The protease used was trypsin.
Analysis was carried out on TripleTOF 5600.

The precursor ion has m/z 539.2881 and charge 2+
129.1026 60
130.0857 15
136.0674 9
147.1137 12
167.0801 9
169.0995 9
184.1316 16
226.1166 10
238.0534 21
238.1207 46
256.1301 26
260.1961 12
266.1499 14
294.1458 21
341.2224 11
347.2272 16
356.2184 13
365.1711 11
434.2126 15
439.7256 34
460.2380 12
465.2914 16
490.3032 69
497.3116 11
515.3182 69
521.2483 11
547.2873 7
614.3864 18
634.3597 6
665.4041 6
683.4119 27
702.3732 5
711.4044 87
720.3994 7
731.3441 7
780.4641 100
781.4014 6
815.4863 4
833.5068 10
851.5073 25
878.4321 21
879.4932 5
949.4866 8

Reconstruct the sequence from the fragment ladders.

The precursor, m/z 539.2881 with charge state 2+, has neutral mass 1076.562 Da.

y-ion series, C-terminus onward, starting at 19.018 (water plus a proton):
y1 147.1137: +128.0959 = K
y2 260.1961: +113.0824 = L/I
y3 347.2272: +87.0311 = S
y5 515.3182: +168.0910 = maybe A + P; order not shown
y6 614.3864: +99.0682 = V
y ion 878.4321: +264.0457 = a gap that this step does not resolve
y ion 949.4866: +71.0545 = A
Intact peptide (MH+) less the final y ion: 128.08 = K

Combined: KA[264.0457 Da]V[168.0910 Da]SLK. These steps give only the mass of each gap. Leu and Ile weigh the same, so both are written L.

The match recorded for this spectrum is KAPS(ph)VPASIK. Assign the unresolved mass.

- PS(ph): calculated 264.051, observed 264.0457
- PA: calculated 168.090, observed 168.0910
Its calculated mass is 1076.563 Da, and the precursor gives 1076.562.

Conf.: confident
Ion assignments:
129.1026 → y1-18
130.0857 → y1-17
147.1137 → y1
238.1207 → internal-PAS-18
256.1301 → internal-PAS
260.1961 → y2
347.2272 → y3
439.7256 → y8^2+
490.3032 → p-98^2+
497.3116 → y5-18
515.3182 → y5
614.3864 → y6
683.4119 → y7-98
720.3994 → b8-98
731.3441 → b7
780.4641 → y8-98
851.5073 → y9-98
878.4321 → y8
949.4866 → y9